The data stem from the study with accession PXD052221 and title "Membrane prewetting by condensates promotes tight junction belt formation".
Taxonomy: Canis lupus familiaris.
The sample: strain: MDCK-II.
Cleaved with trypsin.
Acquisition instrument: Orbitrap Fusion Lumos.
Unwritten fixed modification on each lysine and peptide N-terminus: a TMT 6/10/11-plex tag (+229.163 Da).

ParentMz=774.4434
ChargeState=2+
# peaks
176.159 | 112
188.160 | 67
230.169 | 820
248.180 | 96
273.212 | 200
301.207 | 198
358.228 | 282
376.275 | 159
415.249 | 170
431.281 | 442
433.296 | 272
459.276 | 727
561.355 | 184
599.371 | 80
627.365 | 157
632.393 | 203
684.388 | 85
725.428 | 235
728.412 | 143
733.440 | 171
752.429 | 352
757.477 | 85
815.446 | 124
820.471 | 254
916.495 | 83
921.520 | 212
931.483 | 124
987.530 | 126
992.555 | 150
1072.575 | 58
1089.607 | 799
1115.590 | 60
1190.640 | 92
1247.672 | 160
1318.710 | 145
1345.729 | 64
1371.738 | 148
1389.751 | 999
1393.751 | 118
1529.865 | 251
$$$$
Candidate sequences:
1. AGTPATSTAQGK | secure
PTMs: only the fixed ones; Theoretical neutral mass: 1546.8721 Da; Precursor error: +0.1 ppm; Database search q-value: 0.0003; Precursor neutral mass: 1546.872 Da; Residues the ladder does not order: none
Labelled peaks: 376.275 y1, 433.296 y2, 561.355 y3, 632.393 y4, 733.440 y5, 820.471 y6, 921.520 y7, 992.555 y8, 1089.607 y9, 1247.672 y11, 301.207 b1, 358.228 b2, 459.276 b3, 627.365 b5, 728.412 b6, 815.446 b7, 916.495 b8, 987.530 b9, 1115.590 b10, 1072.575 y9-NH3, 273.212 a1, 431.281 a3, 599.371 a5, 230.169 cleaved tag